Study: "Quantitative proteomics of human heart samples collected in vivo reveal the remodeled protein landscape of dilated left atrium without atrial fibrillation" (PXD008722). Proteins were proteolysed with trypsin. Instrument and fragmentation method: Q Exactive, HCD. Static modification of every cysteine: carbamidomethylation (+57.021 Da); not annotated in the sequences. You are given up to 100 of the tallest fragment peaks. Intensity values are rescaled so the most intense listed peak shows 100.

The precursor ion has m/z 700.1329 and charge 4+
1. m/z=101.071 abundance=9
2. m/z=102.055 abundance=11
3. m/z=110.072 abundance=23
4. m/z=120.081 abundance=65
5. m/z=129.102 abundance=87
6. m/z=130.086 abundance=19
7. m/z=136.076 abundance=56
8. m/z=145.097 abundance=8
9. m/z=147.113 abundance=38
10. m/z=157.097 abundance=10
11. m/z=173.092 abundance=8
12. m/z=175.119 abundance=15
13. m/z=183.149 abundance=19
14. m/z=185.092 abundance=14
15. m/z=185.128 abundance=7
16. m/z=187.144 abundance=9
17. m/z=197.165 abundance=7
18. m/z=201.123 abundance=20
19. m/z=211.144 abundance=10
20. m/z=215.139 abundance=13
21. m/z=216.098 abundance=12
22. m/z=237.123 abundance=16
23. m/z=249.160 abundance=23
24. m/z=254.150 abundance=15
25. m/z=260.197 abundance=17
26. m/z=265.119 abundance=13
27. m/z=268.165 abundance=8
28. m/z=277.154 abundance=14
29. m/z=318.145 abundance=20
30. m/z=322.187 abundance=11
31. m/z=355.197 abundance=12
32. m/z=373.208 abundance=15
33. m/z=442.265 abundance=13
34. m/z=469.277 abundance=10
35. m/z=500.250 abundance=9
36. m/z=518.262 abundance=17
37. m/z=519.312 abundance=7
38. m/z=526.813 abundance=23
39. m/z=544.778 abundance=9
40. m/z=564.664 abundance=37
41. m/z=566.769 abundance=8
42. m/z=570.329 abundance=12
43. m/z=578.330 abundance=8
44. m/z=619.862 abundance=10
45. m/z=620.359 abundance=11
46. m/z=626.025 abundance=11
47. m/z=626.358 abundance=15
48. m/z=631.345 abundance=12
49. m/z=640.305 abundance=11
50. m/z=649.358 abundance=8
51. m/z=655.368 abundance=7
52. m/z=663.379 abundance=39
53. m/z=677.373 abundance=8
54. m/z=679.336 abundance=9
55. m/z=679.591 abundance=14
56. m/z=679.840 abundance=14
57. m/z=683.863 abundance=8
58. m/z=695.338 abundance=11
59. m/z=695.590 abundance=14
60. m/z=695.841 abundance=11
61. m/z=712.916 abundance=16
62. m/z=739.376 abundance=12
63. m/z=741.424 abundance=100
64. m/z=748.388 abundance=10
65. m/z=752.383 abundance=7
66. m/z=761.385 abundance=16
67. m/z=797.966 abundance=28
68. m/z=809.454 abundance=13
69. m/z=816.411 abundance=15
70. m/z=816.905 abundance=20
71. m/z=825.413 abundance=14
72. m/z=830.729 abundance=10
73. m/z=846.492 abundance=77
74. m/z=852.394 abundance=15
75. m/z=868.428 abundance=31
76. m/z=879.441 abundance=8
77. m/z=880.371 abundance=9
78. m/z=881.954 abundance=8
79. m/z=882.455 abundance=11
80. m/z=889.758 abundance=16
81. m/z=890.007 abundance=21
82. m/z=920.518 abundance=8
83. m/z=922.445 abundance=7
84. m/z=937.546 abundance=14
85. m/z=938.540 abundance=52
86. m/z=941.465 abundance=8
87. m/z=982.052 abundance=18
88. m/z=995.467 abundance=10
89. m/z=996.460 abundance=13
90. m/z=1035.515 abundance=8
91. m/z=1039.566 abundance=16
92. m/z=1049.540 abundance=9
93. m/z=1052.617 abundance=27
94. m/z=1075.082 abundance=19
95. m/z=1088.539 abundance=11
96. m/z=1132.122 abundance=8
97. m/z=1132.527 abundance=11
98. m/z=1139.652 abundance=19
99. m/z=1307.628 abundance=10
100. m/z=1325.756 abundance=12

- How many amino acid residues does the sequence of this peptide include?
  27 residues.

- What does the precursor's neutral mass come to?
  First m/z − 1.00728, then × 4: 2796.502 Da.

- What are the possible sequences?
  GTLTYLADSPSPLGVSVSPQTKRPPTK
Confidence: near certain

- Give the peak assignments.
  101.071 immonium Q, 129.102 y1-H2O, 130.086 y1-NH3, 136.076 immonium Y, 147.113 y1, 157.097 int(GV), 183.149 int(PL-CO), 185.092 int(SP), 185.128 int(LA), 187.144 int(TL-CO), 211.144 int(PL), 215.139 int(TL), 237.123 int(TY-CO), 249.160 int(YL-CO), 254.150 b3-H2O, 265.119 int(TY), 268.165 int(PLG), 277.154 int(YL), 355.197 b4-H2O, 373.208 b4, 442.265 y4, 469.277 y8-H2O²⁺, 518.262 b5-H2O, 526.813 y9²⁺, 564.664 y16³⁺, 570.329 y10²⁺, 619.862 y11²⁺, 620.359 y11²⁺ M+1, 626.025 y18³⁺, 626.358 y18³⁺ M+1, 631.345 b6-H2O, 649.358 b6, 663.379 y12²⁺, 712.916 y13²⁺, 741.424 y14²⁺, 797.966 y15²⁺, 846.492 y16²⁺, 890.007 y17²⁺, 922.445 b9, 938.540 y18²⁺, 982.052 y19²⁺, 1039.566 y20²⁺, 1052.617 y9, 1075.082 y21²⁺, 1139.652 y10, 1325.756 y12

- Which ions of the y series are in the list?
  y1, y4, y9, y10, y11, y12, y13, y14, y15, y16, y17, y18, y19, y20 and y21.

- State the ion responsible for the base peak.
  The signal at m/z 741.424 is annotated y14²⁺: the last 14 residues (GVSVSPQTKRPPTK), charge 2+.